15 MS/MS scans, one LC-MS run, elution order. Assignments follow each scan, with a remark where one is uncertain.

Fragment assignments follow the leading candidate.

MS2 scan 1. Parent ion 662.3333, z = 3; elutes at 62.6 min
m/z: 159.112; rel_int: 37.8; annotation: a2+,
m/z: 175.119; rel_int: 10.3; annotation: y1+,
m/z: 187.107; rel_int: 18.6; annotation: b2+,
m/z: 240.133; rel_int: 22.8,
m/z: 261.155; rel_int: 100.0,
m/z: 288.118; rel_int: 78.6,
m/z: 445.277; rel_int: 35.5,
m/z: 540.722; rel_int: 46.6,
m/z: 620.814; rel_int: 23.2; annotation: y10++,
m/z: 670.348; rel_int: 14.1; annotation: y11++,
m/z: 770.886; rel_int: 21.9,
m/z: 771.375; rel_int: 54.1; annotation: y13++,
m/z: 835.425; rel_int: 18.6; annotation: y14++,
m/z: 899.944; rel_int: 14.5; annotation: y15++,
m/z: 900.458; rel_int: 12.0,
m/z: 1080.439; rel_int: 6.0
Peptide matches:
1) SVEKSDVPALQN[+0.9840]C[+57.0215]PQRR: weak, 45%
2) SVEKSDVPALQ[+0.9840]NC[+57.0215]PQRR: very weak, 20%
3) SVEKSDVPALQNC[+57.0215]PQ[+0.9840]RR: very weak, 20%
Organism: Pseudomonas putida | Precursor neutral mass: 1983.978 Da

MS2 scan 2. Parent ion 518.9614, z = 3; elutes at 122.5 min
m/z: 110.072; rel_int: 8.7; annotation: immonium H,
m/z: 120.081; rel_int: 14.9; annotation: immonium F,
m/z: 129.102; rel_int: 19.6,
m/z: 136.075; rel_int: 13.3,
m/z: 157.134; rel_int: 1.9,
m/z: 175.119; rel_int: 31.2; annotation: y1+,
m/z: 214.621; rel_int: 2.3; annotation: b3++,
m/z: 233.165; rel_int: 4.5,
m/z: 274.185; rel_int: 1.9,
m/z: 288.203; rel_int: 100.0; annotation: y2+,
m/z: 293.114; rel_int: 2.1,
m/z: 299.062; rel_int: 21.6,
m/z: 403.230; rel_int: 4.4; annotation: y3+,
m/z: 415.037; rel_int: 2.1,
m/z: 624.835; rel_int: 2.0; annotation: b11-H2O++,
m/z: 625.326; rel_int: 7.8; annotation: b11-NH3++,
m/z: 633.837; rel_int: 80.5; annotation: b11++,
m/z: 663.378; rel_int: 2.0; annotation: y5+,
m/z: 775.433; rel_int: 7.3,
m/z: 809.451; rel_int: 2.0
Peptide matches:
1) RRDHGGVIFLDIR picked at isotope +1: strong, 85%
Molecular formula: C68H112N24O18 | Backbone bonds with an ion: 5 of 12 | Organism: Pseudomonas putida | Precursor neutral mass: 1553.862 Da (M+1 peak)

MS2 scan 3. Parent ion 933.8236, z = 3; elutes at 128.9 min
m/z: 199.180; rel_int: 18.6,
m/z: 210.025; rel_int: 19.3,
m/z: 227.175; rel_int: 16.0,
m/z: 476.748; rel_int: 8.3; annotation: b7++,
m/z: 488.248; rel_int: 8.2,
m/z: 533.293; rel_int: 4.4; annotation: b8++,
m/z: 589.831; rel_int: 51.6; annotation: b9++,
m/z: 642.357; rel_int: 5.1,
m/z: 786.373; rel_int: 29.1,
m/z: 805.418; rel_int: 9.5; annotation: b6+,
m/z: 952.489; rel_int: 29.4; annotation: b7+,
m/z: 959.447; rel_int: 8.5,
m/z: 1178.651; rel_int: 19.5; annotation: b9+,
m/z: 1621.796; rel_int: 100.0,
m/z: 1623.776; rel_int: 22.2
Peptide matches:
1) M[+15.9949]HTYKKFLLAAAATLVMSANAMAAEK picked at isotope +1: weak, 60%
Precursor neutral mass: 2798.449 Da (M+1 peak)

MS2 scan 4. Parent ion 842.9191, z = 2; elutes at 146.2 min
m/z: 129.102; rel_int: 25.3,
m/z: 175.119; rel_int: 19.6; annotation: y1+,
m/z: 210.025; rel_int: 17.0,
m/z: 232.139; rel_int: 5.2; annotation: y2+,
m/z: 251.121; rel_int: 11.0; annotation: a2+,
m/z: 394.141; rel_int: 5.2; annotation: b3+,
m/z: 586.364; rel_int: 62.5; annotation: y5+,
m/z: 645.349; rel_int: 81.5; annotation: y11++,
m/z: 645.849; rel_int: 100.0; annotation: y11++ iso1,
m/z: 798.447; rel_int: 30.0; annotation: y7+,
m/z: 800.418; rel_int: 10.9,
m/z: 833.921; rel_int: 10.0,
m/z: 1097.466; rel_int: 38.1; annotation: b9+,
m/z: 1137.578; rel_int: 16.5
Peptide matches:
1) MFDYTARPDLLQGR picked at isotope +2: strong, 90%
Molecular formula: C74H115N21O22S | Backbone bonds with an ion: 5 of 13 | Organism: Pseudomonas putida | Precursor neutral mass: 1683.824 Da (M+2 peak)

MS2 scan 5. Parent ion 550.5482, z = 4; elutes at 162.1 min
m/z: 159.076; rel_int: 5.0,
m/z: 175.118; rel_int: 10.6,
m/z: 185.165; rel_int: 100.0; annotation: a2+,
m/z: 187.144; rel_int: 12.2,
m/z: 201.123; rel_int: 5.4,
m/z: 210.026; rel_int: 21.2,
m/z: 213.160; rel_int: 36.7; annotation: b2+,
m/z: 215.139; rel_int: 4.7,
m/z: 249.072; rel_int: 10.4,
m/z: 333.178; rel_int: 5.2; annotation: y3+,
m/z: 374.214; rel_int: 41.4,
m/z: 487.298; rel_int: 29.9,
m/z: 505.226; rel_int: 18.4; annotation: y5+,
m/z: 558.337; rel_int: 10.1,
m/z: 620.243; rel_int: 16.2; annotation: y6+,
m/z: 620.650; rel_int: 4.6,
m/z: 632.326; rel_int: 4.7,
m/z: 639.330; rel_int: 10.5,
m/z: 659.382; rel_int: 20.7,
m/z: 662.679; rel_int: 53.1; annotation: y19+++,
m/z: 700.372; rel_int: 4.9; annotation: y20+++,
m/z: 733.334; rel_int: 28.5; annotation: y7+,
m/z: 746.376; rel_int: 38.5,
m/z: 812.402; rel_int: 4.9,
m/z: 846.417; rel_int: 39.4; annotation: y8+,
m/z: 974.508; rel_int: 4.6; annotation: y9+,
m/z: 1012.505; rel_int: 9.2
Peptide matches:
1) VLAAQNKAEDALKLLDGDADK picked at isotope +1: moderate, 75%
2) VLGAQNKAEEALKLLDGDADK picked at isotope +1: very weak, 10%
Precursor neutral mass: 2198.164 Da (M+1 peak)

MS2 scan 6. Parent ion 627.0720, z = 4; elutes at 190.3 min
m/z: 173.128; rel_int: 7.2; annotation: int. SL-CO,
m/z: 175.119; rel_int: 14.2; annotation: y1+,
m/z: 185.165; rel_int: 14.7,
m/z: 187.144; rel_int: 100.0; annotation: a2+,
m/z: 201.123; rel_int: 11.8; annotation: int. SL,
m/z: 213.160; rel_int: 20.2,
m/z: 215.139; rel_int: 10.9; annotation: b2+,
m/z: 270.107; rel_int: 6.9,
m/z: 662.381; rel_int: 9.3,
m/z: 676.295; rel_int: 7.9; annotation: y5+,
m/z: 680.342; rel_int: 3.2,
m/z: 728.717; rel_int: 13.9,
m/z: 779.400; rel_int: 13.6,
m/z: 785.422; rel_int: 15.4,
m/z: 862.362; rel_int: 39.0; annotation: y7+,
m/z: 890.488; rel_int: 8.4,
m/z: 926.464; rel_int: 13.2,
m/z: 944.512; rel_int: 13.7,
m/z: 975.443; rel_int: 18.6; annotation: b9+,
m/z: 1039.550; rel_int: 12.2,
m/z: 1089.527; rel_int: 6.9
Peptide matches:
1) TIDTAMLNDKSLLLLGEGHC[+57.0215]FR picked at isotope +1: weak, 60%
Precursor neutral mass: 2504.259 Da (M+1 peak)

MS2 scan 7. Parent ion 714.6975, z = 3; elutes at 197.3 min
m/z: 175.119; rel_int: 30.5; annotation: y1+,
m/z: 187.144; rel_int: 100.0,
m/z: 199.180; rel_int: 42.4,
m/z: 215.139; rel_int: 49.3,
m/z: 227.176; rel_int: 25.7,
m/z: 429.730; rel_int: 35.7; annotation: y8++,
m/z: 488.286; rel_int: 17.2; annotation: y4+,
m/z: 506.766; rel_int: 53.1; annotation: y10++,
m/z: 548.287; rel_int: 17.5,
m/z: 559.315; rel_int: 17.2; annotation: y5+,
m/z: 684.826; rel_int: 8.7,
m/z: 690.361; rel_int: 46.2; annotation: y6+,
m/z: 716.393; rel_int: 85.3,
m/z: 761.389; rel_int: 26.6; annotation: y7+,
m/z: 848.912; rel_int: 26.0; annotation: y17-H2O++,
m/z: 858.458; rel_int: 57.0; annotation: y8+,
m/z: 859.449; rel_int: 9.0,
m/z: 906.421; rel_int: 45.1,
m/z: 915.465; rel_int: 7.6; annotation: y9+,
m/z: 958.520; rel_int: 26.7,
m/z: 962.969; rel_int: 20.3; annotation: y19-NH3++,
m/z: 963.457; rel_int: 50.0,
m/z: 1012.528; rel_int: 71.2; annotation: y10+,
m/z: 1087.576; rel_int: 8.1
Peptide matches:
1) AGANIVLNGFGDPGPAMAEIAR picked at isotope +1: moderate, 75%
2) AGANIVLN[+0.9840]GFGDPGPAMAEIAR: very weak, 10%
Organism: Pseudomonas putida | Precursor neutral mass: 2141.071 Da (M+1 peak)

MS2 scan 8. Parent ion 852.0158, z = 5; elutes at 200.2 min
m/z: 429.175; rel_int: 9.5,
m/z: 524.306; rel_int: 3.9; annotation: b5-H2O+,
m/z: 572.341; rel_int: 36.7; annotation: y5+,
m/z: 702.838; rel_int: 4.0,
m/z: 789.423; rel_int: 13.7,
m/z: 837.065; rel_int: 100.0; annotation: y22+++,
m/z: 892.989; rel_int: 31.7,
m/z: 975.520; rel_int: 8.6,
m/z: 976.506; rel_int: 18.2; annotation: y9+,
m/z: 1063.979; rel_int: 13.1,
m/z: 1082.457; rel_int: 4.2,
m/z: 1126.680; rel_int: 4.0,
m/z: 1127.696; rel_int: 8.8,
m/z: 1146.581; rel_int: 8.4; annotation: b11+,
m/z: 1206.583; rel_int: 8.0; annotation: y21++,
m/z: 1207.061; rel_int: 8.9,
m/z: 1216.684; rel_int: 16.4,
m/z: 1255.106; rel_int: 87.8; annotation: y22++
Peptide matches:
1) IIESVYQGAGQLAVNGM[+15.9949]PPTQWSYDDSIKDAAFDPEKAK: weak, 55%
Precursor neutral mass: 4255.043 Da

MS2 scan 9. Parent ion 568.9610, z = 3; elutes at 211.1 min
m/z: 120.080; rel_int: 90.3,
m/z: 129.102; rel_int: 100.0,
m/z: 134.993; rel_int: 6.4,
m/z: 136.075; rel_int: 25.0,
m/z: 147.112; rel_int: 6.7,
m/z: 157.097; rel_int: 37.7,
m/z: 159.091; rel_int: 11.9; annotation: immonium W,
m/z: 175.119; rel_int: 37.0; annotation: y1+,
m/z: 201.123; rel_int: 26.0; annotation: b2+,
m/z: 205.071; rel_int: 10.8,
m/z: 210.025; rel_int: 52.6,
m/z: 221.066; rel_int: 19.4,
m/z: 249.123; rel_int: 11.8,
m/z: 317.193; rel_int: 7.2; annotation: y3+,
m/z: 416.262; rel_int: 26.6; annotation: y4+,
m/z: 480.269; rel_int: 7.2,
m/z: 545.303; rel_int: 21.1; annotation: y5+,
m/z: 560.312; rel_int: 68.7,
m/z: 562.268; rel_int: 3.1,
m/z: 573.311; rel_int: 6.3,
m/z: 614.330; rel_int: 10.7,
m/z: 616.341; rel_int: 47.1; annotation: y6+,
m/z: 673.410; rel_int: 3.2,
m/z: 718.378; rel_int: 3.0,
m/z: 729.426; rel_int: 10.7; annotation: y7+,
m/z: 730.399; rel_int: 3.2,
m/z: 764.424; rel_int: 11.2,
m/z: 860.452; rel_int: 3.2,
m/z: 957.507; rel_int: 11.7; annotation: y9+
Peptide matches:
1) VTSWMAAPMLAEVAAR picked at isotope +1: very strong, 99%
Molecular formula: C75H122N20O21S2 | Backbone bonds with an ion: 8 of 15 | Organism: Pseudomonas putida | Precursor neutral mass: 1703.861 Da (M+1 peak)

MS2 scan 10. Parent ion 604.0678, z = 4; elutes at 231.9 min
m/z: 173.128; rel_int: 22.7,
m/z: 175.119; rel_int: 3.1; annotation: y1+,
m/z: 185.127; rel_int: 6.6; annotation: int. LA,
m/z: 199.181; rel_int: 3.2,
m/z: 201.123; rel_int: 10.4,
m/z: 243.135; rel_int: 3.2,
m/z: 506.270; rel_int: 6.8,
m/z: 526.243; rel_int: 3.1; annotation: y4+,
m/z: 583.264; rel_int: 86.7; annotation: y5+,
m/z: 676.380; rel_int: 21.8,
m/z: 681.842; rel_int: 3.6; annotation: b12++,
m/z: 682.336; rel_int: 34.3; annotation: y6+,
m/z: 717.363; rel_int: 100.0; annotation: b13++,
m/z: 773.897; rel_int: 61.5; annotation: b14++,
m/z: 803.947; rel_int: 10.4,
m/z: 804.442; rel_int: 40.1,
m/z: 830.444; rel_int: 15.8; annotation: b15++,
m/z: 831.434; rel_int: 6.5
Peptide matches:
1) EGLRLDEAMHPLAILAVGMYGR picked at isotope +1: strong, 90%
Molecular formula: C106H174N30O30S2 | Backbone bonds with an ion: 8 of 21 | Organism: Pseudomonas putida | Precursor neutral mass: 2412.242 Da (M+1 peak)

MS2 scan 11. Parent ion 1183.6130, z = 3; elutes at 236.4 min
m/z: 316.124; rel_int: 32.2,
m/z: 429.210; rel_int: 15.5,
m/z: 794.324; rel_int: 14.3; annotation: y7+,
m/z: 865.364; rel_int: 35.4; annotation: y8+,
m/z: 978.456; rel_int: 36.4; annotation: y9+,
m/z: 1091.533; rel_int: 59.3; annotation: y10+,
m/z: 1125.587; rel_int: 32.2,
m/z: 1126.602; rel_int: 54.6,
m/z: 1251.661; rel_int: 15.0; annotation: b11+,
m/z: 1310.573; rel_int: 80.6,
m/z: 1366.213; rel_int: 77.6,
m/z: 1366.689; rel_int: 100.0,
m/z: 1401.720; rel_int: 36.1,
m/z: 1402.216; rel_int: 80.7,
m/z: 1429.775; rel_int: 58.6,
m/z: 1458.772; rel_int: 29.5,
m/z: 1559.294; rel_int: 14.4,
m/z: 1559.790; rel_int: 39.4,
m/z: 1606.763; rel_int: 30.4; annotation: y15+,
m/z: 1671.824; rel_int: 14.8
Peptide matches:
1) LLNQADRLAQQKGDQFISSELVLLAAMDENSK picked at isotope +3: weak, 55%
Precursor neutral mass: 3547.817 Da (M+3 peak)

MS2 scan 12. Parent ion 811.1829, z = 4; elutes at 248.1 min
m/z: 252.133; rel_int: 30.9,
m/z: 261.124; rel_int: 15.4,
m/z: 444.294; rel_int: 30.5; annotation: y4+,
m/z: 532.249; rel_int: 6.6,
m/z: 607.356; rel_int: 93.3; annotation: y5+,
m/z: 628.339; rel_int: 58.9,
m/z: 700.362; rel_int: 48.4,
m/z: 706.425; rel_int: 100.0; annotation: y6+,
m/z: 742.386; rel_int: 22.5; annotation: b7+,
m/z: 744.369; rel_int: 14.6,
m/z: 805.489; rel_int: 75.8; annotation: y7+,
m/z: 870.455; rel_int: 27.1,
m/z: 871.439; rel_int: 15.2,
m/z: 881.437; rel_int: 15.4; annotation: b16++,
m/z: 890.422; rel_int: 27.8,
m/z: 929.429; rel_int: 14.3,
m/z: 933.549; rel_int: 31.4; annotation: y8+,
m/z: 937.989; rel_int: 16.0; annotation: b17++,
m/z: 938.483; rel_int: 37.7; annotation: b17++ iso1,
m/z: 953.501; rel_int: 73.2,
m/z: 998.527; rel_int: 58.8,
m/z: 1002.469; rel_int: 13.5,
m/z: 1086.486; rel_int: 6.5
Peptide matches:
1) MQGLLQAYEAFRQPAGLPATYQVVYGVLR picked at isotope +2: strong, 90%
Molecular formula: C149H231N39O40S | Backbone bonds with an ion: 8 of 28 | Organism: Pseudomonas putida | Precursor neutral mass: 3240.702 Da (M+2 peak)

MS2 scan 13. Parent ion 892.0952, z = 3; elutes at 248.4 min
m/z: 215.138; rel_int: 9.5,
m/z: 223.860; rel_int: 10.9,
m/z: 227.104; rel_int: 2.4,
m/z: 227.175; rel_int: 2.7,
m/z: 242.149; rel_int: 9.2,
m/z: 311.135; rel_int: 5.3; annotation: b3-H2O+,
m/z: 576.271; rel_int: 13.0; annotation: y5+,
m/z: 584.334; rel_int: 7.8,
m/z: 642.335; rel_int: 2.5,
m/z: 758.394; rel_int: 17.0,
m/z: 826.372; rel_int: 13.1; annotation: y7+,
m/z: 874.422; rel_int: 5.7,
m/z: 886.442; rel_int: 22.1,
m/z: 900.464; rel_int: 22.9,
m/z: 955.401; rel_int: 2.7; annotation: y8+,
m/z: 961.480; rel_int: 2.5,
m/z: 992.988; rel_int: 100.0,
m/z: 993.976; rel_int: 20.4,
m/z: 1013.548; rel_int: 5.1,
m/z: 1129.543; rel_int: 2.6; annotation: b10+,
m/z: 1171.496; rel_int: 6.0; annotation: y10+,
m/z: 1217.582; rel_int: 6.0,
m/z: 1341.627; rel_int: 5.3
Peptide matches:
1) EAQPDYAIQLFLIESESYSNNNK picked at isotope +1: weak, 60%
Precursor neutral mass: 2673.264 Da (M+1 peak)

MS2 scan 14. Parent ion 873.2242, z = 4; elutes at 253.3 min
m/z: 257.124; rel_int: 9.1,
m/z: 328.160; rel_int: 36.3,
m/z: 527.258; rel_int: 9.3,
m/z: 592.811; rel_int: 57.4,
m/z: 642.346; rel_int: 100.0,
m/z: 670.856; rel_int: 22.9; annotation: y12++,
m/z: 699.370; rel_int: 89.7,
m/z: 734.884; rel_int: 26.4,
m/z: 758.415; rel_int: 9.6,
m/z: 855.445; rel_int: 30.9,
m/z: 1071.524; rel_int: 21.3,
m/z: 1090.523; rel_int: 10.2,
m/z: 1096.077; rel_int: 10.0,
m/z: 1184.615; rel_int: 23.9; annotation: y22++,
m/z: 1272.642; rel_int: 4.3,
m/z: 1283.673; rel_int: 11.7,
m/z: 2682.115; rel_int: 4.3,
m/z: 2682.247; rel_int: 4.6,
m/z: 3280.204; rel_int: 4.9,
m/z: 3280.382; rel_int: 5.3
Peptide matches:
1) HIRVGAGGIM[+15.9949]LPNHAPLVVAEQFGTLNTLHPGR picked at isotope +1: weak, 60%
Precursor neutral mass: 3488.868 Da (M+1 peak)

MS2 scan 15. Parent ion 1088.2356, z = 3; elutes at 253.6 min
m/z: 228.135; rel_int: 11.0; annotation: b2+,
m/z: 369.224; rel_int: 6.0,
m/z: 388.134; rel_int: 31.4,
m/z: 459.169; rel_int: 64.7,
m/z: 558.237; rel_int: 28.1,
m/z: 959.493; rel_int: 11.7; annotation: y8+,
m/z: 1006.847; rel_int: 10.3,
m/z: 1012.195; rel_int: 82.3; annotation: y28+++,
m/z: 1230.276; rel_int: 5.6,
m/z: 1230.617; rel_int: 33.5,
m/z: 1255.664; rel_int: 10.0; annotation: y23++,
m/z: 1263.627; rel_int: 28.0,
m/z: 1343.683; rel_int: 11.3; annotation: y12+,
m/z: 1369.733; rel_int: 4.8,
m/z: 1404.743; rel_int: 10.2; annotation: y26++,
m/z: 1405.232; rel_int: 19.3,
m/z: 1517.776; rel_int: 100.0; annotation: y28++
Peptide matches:
1) NIPEANLNNILDRVGAVDGDIVFFGADKFK picked at isotope +1: weak, 60%
Precursor neutral mass: 3261.685 Da (M+1 peak)

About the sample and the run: Source species: Pseudomonas putida KT2440. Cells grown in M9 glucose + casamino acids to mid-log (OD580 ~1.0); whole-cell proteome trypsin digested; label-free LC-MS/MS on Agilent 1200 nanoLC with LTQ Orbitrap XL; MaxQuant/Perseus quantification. Sample details: strain: PaW85 (KT2440 isogenic); material: whole cells; genotype: truA deletion; medium: M9 glucose + casamino acids; time: mid-log phase. The protease here was trypsin. For these measurements the instrument was LTQ Orbitrap XL.